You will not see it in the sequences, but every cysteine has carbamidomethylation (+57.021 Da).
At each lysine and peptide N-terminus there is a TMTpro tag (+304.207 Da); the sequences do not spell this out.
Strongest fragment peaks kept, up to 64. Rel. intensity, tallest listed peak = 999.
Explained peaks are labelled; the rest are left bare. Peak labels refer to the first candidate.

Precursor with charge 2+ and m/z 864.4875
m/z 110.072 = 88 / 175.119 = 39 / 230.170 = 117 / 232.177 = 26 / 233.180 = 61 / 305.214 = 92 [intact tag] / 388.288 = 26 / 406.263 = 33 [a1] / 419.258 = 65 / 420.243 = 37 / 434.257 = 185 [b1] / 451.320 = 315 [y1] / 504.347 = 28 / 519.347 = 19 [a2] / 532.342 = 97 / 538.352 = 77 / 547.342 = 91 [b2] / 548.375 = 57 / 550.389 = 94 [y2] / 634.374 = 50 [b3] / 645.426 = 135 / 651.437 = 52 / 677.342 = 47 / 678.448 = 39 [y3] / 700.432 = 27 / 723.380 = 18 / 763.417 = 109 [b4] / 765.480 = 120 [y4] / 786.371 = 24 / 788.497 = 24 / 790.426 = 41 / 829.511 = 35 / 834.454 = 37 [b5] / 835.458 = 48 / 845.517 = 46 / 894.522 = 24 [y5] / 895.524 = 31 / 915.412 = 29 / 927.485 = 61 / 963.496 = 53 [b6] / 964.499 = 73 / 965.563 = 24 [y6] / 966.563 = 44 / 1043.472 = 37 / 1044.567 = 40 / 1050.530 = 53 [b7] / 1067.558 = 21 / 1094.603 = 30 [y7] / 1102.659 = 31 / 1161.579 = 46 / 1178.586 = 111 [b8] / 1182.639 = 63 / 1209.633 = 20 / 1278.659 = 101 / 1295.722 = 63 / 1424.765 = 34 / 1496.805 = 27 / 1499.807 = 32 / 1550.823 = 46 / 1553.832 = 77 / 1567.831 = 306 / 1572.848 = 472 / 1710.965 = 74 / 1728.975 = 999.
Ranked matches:
  ELSEAESQVK - very strong
PTMs: only the fixed ones | Monoisotopic mass: 1726.9598 Da | Mass error: +0.4 ppm | Bonds covered: 9 of 9 | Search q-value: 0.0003 | Source protein: Sec1 family domain-containing protein 2-like (LOC112542444, A0A9F5IT55) | Location: 123-132 | Measured neutral mass: 1726.960 Da | Stretches of unproven order: none

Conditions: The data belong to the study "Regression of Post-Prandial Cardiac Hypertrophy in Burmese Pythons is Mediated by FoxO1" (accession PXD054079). Sample origin: Python bivittatus. Recorded for this sample: material: heart ventricle tissue; mixed: pooled feeding timepoints (TMT multiplex). Enzyme used for proteolysis: trypsin. Acquisition instrument: Q Exactive HF-X. Multiply charged fragments may be listed at their singly charged m/z, since the data were charge-deconvoluted.